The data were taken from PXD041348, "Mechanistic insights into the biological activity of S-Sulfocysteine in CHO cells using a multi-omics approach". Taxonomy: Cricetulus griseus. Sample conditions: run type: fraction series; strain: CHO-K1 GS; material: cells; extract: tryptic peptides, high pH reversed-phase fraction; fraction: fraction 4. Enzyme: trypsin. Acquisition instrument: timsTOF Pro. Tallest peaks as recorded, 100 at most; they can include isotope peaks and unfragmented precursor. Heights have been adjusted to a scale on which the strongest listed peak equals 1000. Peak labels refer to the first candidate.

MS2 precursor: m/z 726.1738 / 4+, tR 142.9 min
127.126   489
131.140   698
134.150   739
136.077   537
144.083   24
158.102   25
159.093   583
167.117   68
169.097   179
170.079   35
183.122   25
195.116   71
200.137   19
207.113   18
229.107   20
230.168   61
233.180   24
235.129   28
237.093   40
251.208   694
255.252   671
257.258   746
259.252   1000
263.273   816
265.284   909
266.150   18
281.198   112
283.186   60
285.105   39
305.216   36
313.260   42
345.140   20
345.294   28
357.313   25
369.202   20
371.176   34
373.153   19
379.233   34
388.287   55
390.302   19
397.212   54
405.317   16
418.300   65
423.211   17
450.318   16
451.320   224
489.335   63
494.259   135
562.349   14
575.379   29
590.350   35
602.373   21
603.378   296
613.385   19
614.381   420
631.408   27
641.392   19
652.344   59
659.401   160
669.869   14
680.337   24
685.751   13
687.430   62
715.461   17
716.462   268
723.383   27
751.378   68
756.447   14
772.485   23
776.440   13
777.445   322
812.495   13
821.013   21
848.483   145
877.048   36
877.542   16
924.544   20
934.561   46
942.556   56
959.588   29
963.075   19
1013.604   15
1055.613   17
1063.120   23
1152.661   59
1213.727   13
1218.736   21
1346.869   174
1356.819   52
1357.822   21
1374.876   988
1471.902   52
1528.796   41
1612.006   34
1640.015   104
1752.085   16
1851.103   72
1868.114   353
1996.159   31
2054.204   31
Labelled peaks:
ion	m/z
y1	451.320
y2	614.381
y3	777.445
y4	848.483
b1	418.300
b2	489.335
b3	603.378
b4	716.462
b6	942.556
b8	1471.902
b10	1640.015
b11++	877.048
b12	1868.114
b12++	934.561
b13	2054.204
b14++	1063.120
b6-H2O	924.544
b12-NH3	1851.103
a1	390.302
a3	575.379
a10	1612.006
internal PPA	266.150
internal DWA	373.153
internal PPAI	379.233
internal PPAID	494.259
internal PEK[TMTpro]-H2O	641.392
internal PEK[TMTpro]	659.401
internal PPAIDW	680.337
internal LPEK[TMTpro]	772.485
immonium Y	136.077
immonium W	159.093
whole tag	305.216
tag reporter	127.126
tag reporter	131.140
tag reporter	134.150
b11++ isotope	877.542
Match: [TMTpro]-LANLPEK[TMTpro]PPAIDWAYYK[TMTpro]
Chance of being right: 0.99
Not ruled out: none
Modified residues: a TMTpro tag on the N-terminus, a TMTpro tag on K7 and a TMTpro tag on K17
Monoisotopic mass: 2900.6622 Da
Precursor mass error: +1.3 ppm
Cleavages seen: 13 of 16
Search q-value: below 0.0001
From protein: ATP synthase peripheral stalk subunit d, mitochondrial (Atp5pd, G3GTF9)
Observed mass: 2900.666 Da
Order not fixed by the main ion series: P5-E6, K7-P8, P9-A10